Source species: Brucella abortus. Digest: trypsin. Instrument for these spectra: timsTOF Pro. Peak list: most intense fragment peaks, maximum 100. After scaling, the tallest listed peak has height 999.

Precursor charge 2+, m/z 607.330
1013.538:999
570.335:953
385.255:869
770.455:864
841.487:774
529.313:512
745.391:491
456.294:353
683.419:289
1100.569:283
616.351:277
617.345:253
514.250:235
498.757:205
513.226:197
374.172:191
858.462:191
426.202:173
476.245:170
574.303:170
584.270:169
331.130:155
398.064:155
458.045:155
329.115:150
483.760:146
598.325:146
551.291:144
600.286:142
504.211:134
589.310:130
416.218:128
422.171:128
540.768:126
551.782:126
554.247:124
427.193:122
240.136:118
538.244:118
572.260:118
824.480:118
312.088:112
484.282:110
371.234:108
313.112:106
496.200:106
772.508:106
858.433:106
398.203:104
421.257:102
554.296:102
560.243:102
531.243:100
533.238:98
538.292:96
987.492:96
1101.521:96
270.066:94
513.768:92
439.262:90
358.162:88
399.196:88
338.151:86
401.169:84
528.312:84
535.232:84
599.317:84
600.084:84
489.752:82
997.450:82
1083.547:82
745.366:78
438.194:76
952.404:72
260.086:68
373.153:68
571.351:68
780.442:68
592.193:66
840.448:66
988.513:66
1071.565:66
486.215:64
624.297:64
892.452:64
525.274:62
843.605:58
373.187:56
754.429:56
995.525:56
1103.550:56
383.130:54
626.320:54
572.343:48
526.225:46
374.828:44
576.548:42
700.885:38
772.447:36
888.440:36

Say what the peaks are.
- y3, 385.255
- y4, 456.294
- y5, 570.335
- y6, 683.419
- y7, 770.455
- y8, 841.487
- y10, 1013.538
- y11, 1100.569
- b6, 531.243
- y4-17, 439.262
- y10-18, 995.525
- y10-17(2+), 498.757
- y11-17, 1083.547
- b3-18, 240.136
- b5-18, 426.202
- b6-18, 513.226
- b7-18, 626.320
- parent-18(2+), 598.325
- internal SGD, 260.086

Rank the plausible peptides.
  LSGDASLNAPLR - 99%
Probably co-isolated: EVELESPVTGR (2+), giving b3 358.162, y5 529.313, b5 600.286, y8 858.462